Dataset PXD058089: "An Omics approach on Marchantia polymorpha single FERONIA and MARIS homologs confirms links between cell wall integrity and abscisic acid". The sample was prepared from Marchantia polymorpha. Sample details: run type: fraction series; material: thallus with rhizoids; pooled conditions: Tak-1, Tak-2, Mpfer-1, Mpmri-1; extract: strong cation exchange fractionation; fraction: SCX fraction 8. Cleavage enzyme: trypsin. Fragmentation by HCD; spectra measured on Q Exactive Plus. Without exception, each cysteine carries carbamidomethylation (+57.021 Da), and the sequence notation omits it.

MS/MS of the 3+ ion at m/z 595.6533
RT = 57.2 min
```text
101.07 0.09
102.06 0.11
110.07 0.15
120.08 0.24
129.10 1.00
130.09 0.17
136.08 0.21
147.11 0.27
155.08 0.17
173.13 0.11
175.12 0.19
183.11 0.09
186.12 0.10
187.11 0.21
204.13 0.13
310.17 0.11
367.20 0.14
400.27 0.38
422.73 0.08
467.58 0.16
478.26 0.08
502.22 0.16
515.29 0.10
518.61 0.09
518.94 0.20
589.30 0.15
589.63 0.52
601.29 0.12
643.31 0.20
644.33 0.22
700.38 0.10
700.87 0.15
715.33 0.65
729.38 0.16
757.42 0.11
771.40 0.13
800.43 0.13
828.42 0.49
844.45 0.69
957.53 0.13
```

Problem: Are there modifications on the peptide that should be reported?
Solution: No modification to report.

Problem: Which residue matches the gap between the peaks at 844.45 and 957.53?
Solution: The residue matching the gap of 113.08 is leucine or isoleucine (L/I), residue mass 113.08.

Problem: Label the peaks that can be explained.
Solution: 175.12: y1 +R | 400.27: y3 +PK | 515.29: y4 +D | 757.42: y6 +IE | 844.45: y7 +S | 422.73: y7^2 | 957.53: y8 +I | 502.22: b4 | 601.29: b5 +V | 715.33: b6 +N | 828.42: b7 +L | 102.06: immonium E

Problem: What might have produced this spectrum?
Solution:
  RTEDVNLISIEDPKR	very high, 99%

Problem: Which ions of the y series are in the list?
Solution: y1, y3, y4, y6, y7 and y8.

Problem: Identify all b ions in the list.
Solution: b4, b5, b6 and b7.

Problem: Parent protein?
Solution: THO complex subunit 2 (AXG93_3818s1490, A0A176VH08), residues 1790 to 1804 (shared; other genes: 1).